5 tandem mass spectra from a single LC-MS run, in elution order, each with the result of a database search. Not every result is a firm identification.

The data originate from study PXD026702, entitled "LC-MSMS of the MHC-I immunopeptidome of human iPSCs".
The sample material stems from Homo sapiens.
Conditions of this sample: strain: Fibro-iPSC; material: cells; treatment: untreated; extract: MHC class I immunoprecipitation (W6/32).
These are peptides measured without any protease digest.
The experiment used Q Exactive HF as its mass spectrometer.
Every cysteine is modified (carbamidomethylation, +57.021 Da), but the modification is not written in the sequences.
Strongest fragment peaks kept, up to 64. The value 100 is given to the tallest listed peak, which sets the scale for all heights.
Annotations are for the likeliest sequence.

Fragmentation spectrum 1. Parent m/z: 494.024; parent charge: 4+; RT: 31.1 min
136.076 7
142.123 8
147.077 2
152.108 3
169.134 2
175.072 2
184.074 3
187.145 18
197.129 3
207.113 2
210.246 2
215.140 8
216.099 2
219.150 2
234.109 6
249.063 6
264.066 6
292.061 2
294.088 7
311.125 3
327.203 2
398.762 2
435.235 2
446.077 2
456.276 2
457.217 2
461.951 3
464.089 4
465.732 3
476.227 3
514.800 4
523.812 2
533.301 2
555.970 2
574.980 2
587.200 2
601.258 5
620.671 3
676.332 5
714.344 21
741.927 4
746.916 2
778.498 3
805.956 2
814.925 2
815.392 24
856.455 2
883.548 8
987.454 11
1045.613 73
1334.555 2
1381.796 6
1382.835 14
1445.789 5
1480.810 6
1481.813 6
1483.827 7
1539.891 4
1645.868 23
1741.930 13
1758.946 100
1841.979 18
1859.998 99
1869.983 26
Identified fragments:
m/z 147.077: int SS-28
m/z 175.072: int SS
m/z 187.145: a2
m/z 197.129: b2-18
m/z 215.140: b2
m/z 216.099: int QS
m/z 514.800: y10-17^2+
m/z 620.671: y17^3+
m/z 814.925: y15-17^2+
m/z 1045.613: y10
m/z 1445.789: y13
m/z 1645.868: y15
m/z 1741.930: y16-17
m/z 1758.946: y16
m/z 1841.979: y17-18
m/z 1859.998: y17
Possible peptides: {"LTIAEERDKRLAAKQSSG": "fairly high, 90%"}

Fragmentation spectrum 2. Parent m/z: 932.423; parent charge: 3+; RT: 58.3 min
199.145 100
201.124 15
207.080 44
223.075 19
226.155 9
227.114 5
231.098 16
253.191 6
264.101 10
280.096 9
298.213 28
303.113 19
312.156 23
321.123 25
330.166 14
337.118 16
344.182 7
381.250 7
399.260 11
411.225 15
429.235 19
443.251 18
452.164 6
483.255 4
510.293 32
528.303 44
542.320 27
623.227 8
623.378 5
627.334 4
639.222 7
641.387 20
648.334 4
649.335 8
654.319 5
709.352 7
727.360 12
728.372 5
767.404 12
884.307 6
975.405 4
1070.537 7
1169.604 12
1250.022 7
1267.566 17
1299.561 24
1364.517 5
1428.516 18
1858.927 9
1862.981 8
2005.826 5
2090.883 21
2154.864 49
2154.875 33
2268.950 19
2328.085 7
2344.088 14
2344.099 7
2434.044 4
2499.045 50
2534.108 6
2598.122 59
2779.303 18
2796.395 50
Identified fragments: none
Possible peptides: no peptide assigned

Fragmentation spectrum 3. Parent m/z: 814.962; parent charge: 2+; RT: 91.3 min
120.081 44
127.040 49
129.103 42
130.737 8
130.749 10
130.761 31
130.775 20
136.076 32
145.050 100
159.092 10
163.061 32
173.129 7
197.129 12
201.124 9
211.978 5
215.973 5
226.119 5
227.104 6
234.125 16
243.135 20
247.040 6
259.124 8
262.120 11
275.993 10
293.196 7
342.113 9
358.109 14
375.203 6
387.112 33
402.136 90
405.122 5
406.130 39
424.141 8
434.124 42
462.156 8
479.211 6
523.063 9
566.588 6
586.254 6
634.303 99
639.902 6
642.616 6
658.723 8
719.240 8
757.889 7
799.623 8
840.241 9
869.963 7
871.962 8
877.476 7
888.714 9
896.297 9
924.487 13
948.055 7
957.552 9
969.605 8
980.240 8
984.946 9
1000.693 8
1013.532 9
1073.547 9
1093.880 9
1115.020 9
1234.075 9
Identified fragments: none
Possible peptides: unidentified

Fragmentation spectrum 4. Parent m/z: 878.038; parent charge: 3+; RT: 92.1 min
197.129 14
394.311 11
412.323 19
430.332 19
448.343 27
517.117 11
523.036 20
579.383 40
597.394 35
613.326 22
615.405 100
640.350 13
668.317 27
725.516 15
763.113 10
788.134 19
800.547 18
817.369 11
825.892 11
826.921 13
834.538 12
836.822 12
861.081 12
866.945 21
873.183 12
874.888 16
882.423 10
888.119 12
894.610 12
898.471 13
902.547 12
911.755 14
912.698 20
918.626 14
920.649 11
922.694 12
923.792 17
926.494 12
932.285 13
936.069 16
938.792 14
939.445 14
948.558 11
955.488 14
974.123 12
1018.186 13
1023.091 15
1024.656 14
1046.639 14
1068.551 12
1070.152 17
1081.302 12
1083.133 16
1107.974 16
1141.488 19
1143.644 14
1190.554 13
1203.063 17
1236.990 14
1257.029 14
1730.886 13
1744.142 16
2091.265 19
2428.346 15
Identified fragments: none
Possible peptides: no reliable match

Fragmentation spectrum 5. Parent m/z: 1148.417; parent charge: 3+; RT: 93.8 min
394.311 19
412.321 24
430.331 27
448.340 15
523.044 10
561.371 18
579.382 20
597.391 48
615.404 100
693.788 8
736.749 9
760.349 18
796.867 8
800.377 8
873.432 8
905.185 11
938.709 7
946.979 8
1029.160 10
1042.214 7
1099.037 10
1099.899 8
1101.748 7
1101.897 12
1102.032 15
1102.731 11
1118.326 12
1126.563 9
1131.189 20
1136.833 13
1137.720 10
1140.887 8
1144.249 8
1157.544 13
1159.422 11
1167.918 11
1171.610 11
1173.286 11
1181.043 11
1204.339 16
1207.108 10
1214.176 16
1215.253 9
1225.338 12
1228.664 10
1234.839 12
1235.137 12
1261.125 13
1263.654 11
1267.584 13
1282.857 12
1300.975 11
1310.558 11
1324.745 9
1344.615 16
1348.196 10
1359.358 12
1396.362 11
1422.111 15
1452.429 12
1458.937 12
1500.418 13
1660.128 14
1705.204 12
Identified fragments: none
Possible peptides: no peptide assigned